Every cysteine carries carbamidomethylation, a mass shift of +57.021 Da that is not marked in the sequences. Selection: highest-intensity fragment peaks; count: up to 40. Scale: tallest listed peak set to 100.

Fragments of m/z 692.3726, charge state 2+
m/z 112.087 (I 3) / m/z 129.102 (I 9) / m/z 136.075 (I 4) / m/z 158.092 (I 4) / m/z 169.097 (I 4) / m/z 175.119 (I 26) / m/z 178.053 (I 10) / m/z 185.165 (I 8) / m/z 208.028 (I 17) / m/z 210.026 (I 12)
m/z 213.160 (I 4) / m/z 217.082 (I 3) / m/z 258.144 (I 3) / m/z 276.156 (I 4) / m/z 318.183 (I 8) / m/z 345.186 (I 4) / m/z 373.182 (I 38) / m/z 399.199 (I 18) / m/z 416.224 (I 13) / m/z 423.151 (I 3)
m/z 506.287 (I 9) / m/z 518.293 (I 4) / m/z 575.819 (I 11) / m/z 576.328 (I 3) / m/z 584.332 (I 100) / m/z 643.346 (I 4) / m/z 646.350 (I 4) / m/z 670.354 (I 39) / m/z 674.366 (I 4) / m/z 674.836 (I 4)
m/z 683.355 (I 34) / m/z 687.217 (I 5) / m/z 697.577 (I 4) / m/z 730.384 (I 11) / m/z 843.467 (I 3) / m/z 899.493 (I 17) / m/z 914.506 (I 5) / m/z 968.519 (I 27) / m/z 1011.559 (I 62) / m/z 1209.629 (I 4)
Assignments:
ion	m/z
y_1 +R	175.119
y_4 +PGS	416.224
y_6 +LN	643.346
y_7 +S	730.384
y_8 +L	843.467
y_9 +A	914.506
y_10 +P	1011.559
y_10^2	506.287
y_11^2 +R	584.332
b_2 +TD	217.082
b_3 +R	373.182
b_9	968.519
b_12 +PGS	1209.629
y_1-17	158.092
y_4-17	399.199
y_11-17^2	575.819
a_3	345.186
PA internal	169.097
R-17 immonium	112.087
Proposed sequence: TDRPALSLNPGSR (prob. 99%)
Modified residues: none
Molecular formula: C57H98N20O20
Calculated mass: 1382.7266 Da
Explained intensity: 63%
Protein: Beta-ketoacyl-[acyl-carrier-protein] synthase III (fabH, A0A9R0NU14)
Observed mass: 1382.731 Da

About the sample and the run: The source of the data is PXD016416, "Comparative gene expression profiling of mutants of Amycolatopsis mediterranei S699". The specimen is from Amycolatopsis mediterranei S699. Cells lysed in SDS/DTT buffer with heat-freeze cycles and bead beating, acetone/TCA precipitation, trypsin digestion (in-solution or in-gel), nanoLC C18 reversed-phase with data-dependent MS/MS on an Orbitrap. Recorded for this sample: material: cells. The enzyme used for digestion was trypsin. These spectra were measured on Q Exactive.